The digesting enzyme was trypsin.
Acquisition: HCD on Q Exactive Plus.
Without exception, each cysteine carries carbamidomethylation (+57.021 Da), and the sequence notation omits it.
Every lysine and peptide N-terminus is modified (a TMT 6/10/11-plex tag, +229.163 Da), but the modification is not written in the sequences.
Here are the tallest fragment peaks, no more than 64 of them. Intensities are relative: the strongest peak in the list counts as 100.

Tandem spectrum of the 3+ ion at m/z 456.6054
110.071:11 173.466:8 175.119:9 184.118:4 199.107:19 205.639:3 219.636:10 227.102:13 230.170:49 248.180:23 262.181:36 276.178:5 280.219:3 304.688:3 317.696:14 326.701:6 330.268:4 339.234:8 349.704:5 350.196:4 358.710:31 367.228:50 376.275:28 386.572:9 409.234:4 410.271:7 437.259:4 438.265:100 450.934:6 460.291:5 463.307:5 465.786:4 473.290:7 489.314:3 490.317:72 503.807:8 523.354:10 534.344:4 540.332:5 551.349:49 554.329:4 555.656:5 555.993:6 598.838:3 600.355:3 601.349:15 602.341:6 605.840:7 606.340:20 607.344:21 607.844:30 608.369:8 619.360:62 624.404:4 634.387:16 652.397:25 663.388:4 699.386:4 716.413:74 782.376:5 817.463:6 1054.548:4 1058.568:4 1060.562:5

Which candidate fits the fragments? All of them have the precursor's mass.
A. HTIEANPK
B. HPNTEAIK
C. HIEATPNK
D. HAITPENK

Option D, HAITPENK.

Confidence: 0.99
Marked peaks: 376.275 -> y1 | 490.317 -> y2 | 619.360 -> y3 | 716.413 -> y4 | 358.710 -> y4²⁺ | 817.463 -> y5 | 409.234 -> y5²⁺ | 367.228 -> b1 | 184.118 -> b1²⁺ | 438.265 -> b2 | 219.636 -> b2²⁺ | 551.349 -> b3 | 276.178 -> b3²⁺ | 652.397 -> b4 | 326.701 -> b4²⁺ | 473.290 -> y2-NH3 | 601.349 -> y3-H2O | 699.386 -> y4-NH3 | 349.704 -> y4-H2O²⁺ | 350.196 -> y4-NH3²⁺ | 634.387 -> b4-H2O | 317.696 -> b4-H2O²⁺ | 339.234 -> a1 | 410.271 -> a2 | 523.354 -> a3 | 624.404 -> a4 | 450.934 -> prec-NH3³⁺ | 199.107 -> int. TP | 227.102 -> int. PE | 110.071 -> immonium H | 230.170 -> cleaved tag